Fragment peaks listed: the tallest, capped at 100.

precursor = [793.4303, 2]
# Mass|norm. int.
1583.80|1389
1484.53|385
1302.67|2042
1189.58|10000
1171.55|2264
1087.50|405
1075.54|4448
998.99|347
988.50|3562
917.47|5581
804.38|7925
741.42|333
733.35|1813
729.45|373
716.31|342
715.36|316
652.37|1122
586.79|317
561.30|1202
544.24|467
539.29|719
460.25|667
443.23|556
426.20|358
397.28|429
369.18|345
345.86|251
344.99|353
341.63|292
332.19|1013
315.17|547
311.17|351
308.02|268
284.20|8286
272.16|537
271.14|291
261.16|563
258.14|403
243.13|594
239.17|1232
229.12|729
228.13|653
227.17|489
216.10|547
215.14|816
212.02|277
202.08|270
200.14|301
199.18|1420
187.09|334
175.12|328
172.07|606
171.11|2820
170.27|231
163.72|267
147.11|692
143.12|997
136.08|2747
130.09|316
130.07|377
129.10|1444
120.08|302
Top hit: GLLINSAIAD[Carbamidomethyl]TQANK
Match probability: 90%
Calculated mass: 1584.8471 Da
Explained intensity: 79%
Bonds covered: 13 of 14
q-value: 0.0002
Observed mass: 1584.846 Da
Stretches of unproven order: G1-L2
Ions assigned: 129.10: y1-18; 130.09: y1-17; 143.12: a2; 147.11: y1; 171.11: b2; 199.18: internal LL-28; 200.14: internal IN-28; 202.08: internal NS; 227.17: internal LL; 228.13: internal IN; 261.16: y2; 272.16: internal SAI; 284.20: b3; 315.17: y3-17; 332.19: y3; 397.28: b4; 443.23: y4-17; 460.25: y4; 561.30: y5; 586.79: y11-17^2; 652.37: b7-17; 716.31: y6-17; 733.35: y6; 804.38: y7; 917.47: y8; 988.50: y9; 1075.54: y10; 1171.55: y11-18; 1189.58: y11; 1302.67: y12

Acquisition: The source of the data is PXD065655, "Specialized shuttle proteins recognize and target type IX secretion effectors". The sample originates from Flavobacterium johnsoniae. Experimental condition: strain: CJ1827 (streptomycin-resistant derivative of ATCC 17061); material: cell lysate; medium: Casitone Yeast Extract (CYE); extract: anti-GFP co-immunoprecipitation after DSSO cross-linking. The digesting enzyme was trypsin. Spectrometer: Q Exactive Plus. Processing: isotope clusters collapsed and converted to charge 1; other peaks left as measured.